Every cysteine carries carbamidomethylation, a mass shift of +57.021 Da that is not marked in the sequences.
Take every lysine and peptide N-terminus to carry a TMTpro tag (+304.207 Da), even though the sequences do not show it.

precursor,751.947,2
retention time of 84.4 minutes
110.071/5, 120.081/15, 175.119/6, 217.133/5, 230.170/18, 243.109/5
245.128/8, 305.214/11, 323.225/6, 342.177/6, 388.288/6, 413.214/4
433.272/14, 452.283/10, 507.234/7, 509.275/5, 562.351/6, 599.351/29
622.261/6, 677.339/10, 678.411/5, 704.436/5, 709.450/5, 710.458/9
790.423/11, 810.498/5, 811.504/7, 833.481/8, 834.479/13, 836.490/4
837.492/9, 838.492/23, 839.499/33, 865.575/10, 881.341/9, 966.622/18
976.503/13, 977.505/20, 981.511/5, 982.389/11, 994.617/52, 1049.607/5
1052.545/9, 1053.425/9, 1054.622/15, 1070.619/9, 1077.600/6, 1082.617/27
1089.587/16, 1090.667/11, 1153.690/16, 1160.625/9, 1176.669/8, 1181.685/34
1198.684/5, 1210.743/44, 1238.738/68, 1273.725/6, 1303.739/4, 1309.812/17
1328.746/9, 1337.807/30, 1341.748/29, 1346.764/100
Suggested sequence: QKEPFVF [0.90]
Elemental formula: C60[13C]14H113N11[15N]4O17; Calculated mass: 1501.8790 Da; Explained intensity: 31%; Backbone bonds with an ion: 5 of 6; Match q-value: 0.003; Protein match: Neurochondrin (Ncdn, O35095); Protein's organism: Rattus norvegicus; Observed mass: 1501.879 Da; Peptide ends: one end was not made by the enzyme
Fragment matches: 120.081 (immonium F), 305.214 (intact tag), 433.272 (b1+), 509.275 (y4+), 865.575 (b2+), 966.622 (a3+), 994.617 (b3+), 1070.619 (y6+), 1210.743 (a5+), 1238.738 (b5+), 1309.812 (a6+), 1337.807 (b6+)

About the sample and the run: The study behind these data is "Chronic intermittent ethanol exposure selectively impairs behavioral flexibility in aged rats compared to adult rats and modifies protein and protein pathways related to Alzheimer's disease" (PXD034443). This one is from Rattus norvegicus. Sample conditions: material: hippocampus; time: young adult (8 weeks old at start); tmt mix: ethanol gavage and water gavage rats; fraction: 8. Enzyme: trypsin. Instrument used: Q Exactive HF.